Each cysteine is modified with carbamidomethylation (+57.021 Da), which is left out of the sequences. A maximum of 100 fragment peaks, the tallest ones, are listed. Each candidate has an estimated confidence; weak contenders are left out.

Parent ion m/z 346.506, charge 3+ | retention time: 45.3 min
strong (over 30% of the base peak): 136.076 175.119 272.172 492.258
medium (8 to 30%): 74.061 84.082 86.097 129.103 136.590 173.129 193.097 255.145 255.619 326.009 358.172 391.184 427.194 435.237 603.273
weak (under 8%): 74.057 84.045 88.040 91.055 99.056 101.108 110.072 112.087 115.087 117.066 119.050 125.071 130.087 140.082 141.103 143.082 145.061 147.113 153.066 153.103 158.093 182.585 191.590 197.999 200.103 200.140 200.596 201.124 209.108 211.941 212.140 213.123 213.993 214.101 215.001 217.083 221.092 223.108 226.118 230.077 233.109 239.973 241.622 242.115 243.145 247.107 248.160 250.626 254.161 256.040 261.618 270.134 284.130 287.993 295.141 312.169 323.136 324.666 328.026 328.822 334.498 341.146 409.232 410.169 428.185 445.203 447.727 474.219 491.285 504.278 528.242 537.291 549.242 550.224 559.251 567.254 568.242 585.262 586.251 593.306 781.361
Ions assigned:
- Imm-T, 74.061
- Imm-K-NH3, 84.082
- Imm-D, 88.040
- a1, 101.108
- Imm-R-NH3, 112.087
- Imm-Y, 136.076
- y2++, 136.590
- y1-NH3, 158.093
- y1, 175.119
- internal GY-CO, 193.097
- b4-H2O++, 214.101
- internal GY, 221.092
- b4++, 223.108
- b2-NH3, 226.118
- internal ND, 230.077
- b2, 243.145
- y2-H2O, 254.161
- y2-NH3, 255.145
- y2, 272.172
- b3-NH3, 341.146
- b3, 358.172
- b4-H2O, 427.194
- y3, 435.237
- b4, 445.203
- y4, 492.258
- b5-H2O, 528.242
- b6-H2O, 585.262
- b6-NH3, 586.251
- y5, 593.306
- b6, 603.273
Peptide: KNDSTGYPR - confident
PTMs: none
Chemical formula: C43H68N14O16
Backbone bonds with an ion: 7 of 8
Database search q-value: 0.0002
Source protein: m7GpppN-mRNA hydrolase (DCP2, P53550)
Location: 833-841

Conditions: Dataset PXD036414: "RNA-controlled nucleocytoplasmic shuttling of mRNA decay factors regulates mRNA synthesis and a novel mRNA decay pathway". The sample was prepared from Saccharomyces cerevisiae. Conditions of this sample: treatment: anti-FLAG pull-down (bait Xrn1-FLAG); extract: SDS-PAGE in-gel tryptic digest. Digestion was done with trypsin. Spectra were acquired by HCD fragmentation; the instrument was Q Exactive.